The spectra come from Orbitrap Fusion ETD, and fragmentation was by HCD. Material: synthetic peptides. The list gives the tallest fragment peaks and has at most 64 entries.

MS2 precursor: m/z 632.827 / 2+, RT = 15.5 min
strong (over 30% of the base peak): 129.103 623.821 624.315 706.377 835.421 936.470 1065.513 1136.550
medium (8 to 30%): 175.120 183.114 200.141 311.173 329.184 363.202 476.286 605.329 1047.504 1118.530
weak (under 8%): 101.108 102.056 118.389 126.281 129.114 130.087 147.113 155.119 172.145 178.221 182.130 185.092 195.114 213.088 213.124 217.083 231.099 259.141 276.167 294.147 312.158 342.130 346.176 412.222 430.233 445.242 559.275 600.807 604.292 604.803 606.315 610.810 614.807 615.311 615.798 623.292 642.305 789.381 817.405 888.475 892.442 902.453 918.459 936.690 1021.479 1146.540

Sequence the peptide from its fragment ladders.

The precursor, m/z 632.827 with charge state 2+, has neutral mass 1263.639 Da.

Series: y; read from: C-terminus; start: water plus a proton (19.018):
y1 175.120: +156.102 = R
y2 276.167: +101.047 = T
y3 363.202: +87.035 = S
y4 476.286: +113.084 = L/I
y5 605.329: +129.043 = E
y6 706.377: +101.048 = T
y7 835.421: +129.044 = E
y8 936.470: +101.049 = T
y9 1065.513: +129.043 = E
y10 1136.550: +71.037 = A
How far from the last y ion to MH+? 128.10 = K

b series, read from the N-terminus, beginning at a proton (1.007):
b2 200.141: +199.134 = possibly A + K (order not shown)
b3 329.184: +129.043 = E
b4 430.233: +101.049 = T
b5 559.275: +129.042 = E
b? 902.453: +343.178 = an open gap
How far from the last b ion to MH+ minus water? 344.18 = an open gap

Peptide: KAETETEISTR | calculated mass: 1263.631 Da. Caveat: nothing in these steps tells L from I.

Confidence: 99%
Identified fragments: 101.11: a1+; 102.06: immonium E; 129.11: immonium R; 172.15: a2+; 175.12: y1+; 182.13: b2-H2O+; 183.11: b2-NH3+; 200.14: b2+; 213.09: int ET-H2O; 231.10: int ET; 259.14: y2-NH3+; 276.17: y2+; 311.17: b3-H2O+; 312.16: b3-NH3+; 329.18: b3+; 346.18: y3-NH3+; 363.20: y3+; 412.22: b4-H2O+; 430.23: b4+; 476.29: y4+; 559.28: b5+; 605.33: y5+; 623.82: precursor-H2O++; 624.32: precursor-NH3++; 706.38: y6+; 817.41: y7-H2O+; 835.42: y7+; 902.45: b8+; 918.46: y8-H2O+; 936.47: y8+; 1047.50: y9-H2O+; 1065.51: y9+; 1118.53: y10-H2O+; 1136.55: y10+